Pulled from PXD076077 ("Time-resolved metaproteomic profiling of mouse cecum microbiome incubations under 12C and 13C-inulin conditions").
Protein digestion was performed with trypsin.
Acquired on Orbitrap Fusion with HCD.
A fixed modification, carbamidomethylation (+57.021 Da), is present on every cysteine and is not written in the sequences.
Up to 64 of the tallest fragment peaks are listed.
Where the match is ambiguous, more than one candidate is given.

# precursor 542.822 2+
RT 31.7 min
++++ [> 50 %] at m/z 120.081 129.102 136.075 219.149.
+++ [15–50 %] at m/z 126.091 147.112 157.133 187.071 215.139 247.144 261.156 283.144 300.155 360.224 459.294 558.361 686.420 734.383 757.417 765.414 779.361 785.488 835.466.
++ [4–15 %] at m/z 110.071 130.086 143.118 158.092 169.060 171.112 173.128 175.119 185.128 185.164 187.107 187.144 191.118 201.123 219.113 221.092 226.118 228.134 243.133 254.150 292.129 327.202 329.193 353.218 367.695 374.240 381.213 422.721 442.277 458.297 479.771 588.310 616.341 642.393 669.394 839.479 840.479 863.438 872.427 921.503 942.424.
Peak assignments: y1 +K = 147.11, y2 +N = 261.16, y3 +V = 360.22, y4 +V = 459.29, y5 +V = 558.36, y6 +Q = 686.42, y7 +V = 785.49, b2 +EG = 187.07, b3 +I = 300.16, y1-H2O = 129.10, y1-NH3 = 130.09, y6-NH3 = 669.39, b2-H2O = 169.06, b4-H2O = 381.21, b9-NH3 = 921.50, internal-VQV = 327.20
Candidate: EGIVQVVVNK
ID confidence: 0.99
PTMs: none; Elemental formula: C48H85N13O15; Theoretical neutral mass: 1083.6288 Da; Bond coverage: 8 of 9; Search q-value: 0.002; Precursor neutral mass: 1083.629 Da; Stretches of unproven order: E1-G2